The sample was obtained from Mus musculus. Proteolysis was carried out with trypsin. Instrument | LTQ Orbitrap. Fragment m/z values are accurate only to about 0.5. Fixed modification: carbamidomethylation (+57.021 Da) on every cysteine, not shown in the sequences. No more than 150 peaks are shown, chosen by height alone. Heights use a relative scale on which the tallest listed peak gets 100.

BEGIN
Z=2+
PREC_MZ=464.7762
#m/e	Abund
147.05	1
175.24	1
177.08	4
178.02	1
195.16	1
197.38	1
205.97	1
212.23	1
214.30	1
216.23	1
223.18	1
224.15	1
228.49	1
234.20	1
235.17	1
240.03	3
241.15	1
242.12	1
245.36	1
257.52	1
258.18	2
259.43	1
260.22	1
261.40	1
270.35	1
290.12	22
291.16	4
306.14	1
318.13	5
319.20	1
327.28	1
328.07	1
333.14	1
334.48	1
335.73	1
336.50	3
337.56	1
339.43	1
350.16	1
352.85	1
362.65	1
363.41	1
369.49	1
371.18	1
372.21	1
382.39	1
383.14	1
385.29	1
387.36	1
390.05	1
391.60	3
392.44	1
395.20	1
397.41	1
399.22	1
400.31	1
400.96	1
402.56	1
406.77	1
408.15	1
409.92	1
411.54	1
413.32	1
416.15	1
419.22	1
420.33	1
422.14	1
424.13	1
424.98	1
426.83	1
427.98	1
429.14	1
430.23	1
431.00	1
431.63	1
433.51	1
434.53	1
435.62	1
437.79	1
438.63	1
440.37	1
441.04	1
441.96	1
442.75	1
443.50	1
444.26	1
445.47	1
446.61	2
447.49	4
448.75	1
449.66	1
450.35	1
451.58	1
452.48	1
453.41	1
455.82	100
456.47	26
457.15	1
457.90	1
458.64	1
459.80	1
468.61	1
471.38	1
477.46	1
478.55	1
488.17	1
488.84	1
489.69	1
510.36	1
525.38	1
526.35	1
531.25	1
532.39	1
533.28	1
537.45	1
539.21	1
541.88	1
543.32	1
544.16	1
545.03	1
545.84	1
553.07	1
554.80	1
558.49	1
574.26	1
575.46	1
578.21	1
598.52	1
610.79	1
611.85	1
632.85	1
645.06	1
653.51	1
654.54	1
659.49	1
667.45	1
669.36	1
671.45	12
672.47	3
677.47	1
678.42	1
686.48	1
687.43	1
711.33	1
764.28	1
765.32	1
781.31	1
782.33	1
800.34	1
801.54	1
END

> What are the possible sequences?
{"KEKPLEGK": "85%"}

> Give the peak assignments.
671.45 y6, 336.50 y6^2+, 240.03 b2-H2O, 290.12 b5-H2O^2+ or b5-NH3^2+, 455.82 prec-H2O^2+, 672.47 y6 isotope

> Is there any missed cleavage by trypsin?
1: after K1.

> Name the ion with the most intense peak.
That peak, m/z 455.82, is prec-H2O^2+: the whole peptide after loss of water.